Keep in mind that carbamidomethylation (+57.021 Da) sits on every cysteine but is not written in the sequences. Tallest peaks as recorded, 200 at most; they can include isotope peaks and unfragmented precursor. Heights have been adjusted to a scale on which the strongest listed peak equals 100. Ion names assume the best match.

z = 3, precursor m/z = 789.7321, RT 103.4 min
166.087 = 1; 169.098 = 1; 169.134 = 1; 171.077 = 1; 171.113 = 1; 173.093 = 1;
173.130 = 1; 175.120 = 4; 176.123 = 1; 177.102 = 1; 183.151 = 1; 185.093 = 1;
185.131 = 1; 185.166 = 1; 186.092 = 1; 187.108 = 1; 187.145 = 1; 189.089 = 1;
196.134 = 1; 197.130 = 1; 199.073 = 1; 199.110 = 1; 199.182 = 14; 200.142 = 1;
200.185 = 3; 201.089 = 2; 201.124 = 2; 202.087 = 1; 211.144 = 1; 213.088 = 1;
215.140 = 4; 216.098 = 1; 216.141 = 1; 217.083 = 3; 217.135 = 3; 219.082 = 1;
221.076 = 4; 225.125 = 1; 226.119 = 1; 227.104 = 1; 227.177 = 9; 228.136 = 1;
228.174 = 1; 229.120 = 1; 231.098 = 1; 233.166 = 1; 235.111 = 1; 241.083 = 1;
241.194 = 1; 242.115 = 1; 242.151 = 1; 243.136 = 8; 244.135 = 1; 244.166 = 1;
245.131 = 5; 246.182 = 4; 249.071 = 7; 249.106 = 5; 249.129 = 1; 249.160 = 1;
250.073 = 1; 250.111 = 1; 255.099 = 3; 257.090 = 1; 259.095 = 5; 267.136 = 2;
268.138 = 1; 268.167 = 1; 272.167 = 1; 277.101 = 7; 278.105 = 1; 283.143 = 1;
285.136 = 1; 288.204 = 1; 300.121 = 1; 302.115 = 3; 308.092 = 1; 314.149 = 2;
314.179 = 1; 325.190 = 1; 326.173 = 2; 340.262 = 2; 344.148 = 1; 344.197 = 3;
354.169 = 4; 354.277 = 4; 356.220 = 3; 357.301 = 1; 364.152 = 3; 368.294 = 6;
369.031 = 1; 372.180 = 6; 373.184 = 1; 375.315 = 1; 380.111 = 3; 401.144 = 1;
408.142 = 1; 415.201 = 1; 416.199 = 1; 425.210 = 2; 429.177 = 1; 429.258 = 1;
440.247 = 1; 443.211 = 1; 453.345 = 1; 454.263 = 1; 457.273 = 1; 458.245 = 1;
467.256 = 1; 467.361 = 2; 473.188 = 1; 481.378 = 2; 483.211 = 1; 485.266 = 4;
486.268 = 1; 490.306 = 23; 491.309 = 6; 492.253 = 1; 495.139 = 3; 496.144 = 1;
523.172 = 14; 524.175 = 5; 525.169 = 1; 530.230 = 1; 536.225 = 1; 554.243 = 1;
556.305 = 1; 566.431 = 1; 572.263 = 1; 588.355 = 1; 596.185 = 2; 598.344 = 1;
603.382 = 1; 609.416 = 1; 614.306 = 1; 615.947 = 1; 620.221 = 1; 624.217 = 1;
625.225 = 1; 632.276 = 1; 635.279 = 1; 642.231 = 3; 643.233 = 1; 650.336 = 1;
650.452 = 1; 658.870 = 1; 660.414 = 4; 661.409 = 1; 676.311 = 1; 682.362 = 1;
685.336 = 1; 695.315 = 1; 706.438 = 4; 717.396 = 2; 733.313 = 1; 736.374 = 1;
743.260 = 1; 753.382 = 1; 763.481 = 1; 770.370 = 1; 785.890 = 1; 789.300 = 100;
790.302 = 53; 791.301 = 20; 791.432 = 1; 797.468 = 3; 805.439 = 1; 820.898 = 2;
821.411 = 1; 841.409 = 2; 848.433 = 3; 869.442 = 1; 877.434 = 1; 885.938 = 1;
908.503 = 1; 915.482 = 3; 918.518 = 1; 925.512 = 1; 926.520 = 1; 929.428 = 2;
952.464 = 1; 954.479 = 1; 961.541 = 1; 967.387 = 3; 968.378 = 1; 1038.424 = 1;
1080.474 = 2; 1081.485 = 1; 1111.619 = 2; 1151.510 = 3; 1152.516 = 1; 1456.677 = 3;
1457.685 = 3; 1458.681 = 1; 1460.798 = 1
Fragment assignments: y2 at 246.182, y3++ at 197.130, y4 at 490.306, y6 at 660.414, y7 at 797.468, y10++ at 556.305, y13 at 1456.677, y15++ at 820.898, b2 at 227.177, b3 at 356.220, b4 at 485.266, b5 at 598.344, y2-H2O at 228.174, y8-NH3 at 908.503, b4-H2O at 467.256, a2 at 199.182, int(GIP) at 268.167, int(IDD) at 344.148, int(PFV) at 344.197, int(LEE-H2O) at 354.169, int(LEE) at 372.180, a2 13C at 200.185, int(LEE) 13C at 373.184, b4 13C at 486.268, y4 13C at 491.309, y13 13C at 1457.685, y13 13C2 at 1458.681
Likeliest peptide: ILEELEAIDDDADQHGIPFVK - 0.99
Calculated monoisotopic mass: 2366.1642 Da
Mass error: +4.3 ppm
Intensity explained: 20%
Backbone bonds with an ion: 12 of 20
Neutral mass: 2366.174 Da

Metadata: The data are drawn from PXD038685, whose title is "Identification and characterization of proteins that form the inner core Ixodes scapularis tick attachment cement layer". Organisms in this study: Ixodes scapularis and Oryctolagus cuniculus. Sample conditions: extract: urea protein extract, trypsin digest. Proteolytic enzyme: trypsin. MS used: Q Exactive HF.